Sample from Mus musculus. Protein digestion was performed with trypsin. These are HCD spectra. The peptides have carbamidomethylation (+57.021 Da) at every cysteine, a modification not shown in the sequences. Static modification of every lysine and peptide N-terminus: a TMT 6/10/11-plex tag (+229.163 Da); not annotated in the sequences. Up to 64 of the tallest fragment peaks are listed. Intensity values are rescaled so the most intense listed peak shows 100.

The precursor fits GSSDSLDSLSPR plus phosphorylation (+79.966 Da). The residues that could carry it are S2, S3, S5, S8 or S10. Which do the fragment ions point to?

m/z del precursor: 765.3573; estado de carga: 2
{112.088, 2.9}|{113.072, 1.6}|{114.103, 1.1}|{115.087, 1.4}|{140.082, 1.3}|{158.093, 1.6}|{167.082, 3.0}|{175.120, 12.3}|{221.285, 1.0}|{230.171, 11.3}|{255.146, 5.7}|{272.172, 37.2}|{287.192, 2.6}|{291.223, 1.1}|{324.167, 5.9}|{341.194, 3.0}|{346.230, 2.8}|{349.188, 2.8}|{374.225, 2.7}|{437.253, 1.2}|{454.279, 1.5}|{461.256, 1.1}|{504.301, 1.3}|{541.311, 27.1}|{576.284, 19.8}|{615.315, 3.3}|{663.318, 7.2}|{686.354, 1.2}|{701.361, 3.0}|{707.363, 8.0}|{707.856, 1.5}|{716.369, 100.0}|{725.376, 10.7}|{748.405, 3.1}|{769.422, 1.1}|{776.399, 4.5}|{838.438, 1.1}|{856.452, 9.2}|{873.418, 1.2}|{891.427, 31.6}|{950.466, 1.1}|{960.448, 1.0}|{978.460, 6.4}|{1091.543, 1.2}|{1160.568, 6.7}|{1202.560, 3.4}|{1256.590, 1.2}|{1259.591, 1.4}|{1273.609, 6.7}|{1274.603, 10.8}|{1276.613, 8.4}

b8+ at 978.460 and b9+ at 1091.543: consistent with S10, not with S8. Agreement with b5+ at 663.318, b7+ at 891.427 and b8+ at 978.460 is found for S10 but not for S5. The ions b4+ at 576.284, b5+ at 663.318 and b7+ at 891.427 fit S10 and not S3. With the modification at S10, the peptide reads GSSDSLDSLS[Phospho]PR.

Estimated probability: 99%
Annotated peaks:
112.09 immonium R-NH3
158.09 y1-NH3+
175.12 y1+
230.17 tag ion
255.15 y2-NH3+
272.17 y2+
287.19 b1+
341.19 y3-H3PO4+
346.23 a2+
374.23 b2+
454.28 y4-H3PO4+
461.26 b3+
541.31 y5-H3PO4+
576.28 b4+
663.32 b5+
716.37 parent-H3PO4++
748.41 a6+
769.42 y7-H3PO4+
776.40 b6+
856.45 y8-H3PO4+
873.42 b7-H2O+
891.43 b7+
950.47 a8+
960.45 b8-H2O+
978.46 b8+
1091.54 b9+
1160.57 b10-H3PO4+